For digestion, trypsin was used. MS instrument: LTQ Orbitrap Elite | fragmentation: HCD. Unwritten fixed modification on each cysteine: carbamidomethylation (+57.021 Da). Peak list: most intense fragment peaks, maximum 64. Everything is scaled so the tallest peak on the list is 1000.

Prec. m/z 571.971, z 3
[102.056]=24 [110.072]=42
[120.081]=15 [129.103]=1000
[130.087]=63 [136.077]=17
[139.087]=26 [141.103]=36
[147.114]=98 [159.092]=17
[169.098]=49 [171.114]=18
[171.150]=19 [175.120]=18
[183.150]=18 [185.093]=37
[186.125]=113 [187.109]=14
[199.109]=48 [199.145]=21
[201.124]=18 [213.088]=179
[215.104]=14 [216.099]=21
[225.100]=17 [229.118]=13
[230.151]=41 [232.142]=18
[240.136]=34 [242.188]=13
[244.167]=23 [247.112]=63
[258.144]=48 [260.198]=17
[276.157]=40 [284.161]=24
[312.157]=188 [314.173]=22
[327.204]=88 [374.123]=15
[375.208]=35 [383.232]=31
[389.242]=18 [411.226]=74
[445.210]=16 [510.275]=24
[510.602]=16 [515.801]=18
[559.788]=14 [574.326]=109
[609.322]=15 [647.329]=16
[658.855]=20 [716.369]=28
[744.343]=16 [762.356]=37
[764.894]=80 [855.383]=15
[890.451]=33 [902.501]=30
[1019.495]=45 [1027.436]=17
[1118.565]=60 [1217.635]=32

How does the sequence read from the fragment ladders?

The precursor ion (m/z 571.971, charge 3+) has a neutral mass of 1712.891 Da.

y series (read from the C-terminus; start 19.018, water plus a proton):
y1 147.114: +128.096 = K
y2 276.157: +129.043 = E
y3 389.242: +113.085 = L/I
y5 647.329: +258.087 = possibly E + E
y6 762.356: +115.027 = D
y7 890.451: +128.095 = K
y8 1019.495: +129.044 = E
y9 1118.565: +99.070 = V
y10 1217.635: +99.070 = V
Delta mass, final y ion to intact peptide (MH+): 496.26 = an unread stretch

The steps fix (496.26 Da)VVEKD(258.087 Da)LEK, where a mass stands for residues that they leave open. Any L could be I.

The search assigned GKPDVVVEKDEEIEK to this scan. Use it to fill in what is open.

- GKPDV: calculated 496.265, observed 496.26
- EE: calculated 258.085, observed 258.087
Its calculated mass is 1712.883 Da, and the precursor gives 1712.891.

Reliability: secure
Matched peaks:
ion	m/z
immonium E	102.056
y1-H2O+	129.103
y1-NH3+	130.087
y1+	147.114
b2-NH3+	169.098
b2+	186.125
b5-H2O++	240.136
y2-H2O+	258.144
y2+	276.157
internal-PDV	312.157
internal-DVV	314.173
internal-DEE	374.123
y3+	389.242
internal-PDVV	411.226
y9++	559.788
y10++	609.322
y5+	647.329
y11++	658.855
y12++	716.369
y6-H2O+	744.343
y6+	762.356
y13++	764.894
y7+	890.451
y8+	1019.495
y9+	1118.565
y10+	1217.635